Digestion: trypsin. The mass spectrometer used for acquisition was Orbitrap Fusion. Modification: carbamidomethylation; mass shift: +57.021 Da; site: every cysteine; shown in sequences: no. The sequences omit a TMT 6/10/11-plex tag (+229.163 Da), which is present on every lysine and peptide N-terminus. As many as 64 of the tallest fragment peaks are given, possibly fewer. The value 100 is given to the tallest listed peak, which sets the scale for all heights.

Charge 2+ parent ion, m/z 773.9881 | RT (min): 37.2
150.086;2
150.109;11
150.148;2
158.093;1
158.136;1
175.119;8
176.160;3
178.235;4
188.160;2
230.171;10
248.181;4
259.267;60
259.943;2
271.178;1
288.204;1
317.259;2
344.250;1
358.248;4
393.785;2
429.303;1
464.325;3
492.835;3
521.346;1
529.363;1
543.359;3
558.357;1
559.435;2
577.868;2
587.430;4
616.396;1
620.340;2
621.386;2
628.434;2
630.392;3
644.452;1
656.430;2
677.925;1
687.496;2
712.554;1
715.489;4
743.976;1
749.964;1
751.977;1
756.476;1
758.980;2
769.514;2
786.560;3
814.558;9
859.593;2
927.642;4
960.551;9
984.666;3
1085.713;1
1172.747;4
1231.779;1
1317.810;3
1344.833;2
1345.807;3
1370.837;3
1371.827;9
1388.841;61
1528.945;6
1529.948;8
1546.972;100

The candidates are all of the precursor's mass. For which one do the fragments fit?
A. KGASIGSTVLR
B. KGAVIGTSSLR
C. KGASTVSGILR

Which one? B, KGAVIGTSSLR.

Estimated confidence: 99%
Peak assignments:
1546.97 → precursor
230.17 → whole tag
960.55 → y10
814.56 → b4
175.12 → y1
927.64 → b5
1172.75 → b8
587.43 → b1
715.49 → b3
464.33 → b5(2+)
543.36 → b7(2+)
630.39 → b9(2+)
984.67 → b6
492.84 → b6(2+)
786.56 → a4
621.39 → b9-H2O(2+)
577.87 → b8-H2O(2+)
559.44 → a1
687.50 → a3
620.34 → y6
1085.71 → b7
158.09 → y1-NH3
644.45 → b2
677.93 → b10-H2O(2+)
271.18 → y2-NH3
288.20 → y2